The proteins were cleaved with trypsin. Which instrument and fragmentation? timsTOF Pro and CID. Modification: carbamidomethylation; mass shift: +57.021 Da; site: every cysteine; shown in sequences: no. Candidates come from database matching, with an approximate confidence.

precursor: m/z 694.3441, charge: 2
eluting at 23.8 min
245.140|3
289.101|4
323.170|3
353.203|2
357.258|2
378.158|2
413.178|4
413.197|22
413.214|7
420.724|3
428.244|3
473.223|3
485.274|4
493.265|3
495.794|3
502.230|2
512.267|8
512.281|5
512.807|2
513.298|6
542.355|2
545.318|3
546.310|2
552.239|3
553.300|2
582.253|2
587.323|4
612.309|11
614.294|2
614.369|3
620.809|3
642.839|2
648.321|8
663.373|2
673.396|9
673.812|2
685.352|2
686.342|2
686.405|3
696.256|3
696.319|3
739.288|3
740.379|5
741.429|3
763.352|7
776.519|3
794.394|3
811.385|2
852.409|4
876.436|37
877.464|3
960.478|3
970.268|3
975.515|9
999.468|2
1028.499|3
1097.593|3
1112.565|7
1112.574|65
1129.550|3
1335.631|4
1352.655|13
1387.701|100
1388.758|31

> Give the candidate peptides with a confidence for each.
FQHVLDACGVNK
Probability: 0.99

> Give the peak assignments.
- y_6, 648.321
- y_7, 763.352
- y_8, 876.436
- y_10, 1112.565
- y_11++, 620.809
- b_3, 413.197
- b_4, 512.267
- b_6, 740.379
- y_11-NH3++, 612.309
- b_7-NH3, 794.394
- precursor-H2O++, 685.352
- precursor, 1387.701
- int(ACG), 289.101

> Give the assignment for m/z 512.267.
That's b_4 at m/z 512.267, in other words the first 4 residues (FQHV), charge 1+.

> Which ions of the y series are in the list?
y6, y7, y8, y10 and y11.

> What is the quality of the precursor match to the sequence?
The error is +1.6 ppm, given a calculated m/z of 694.3430.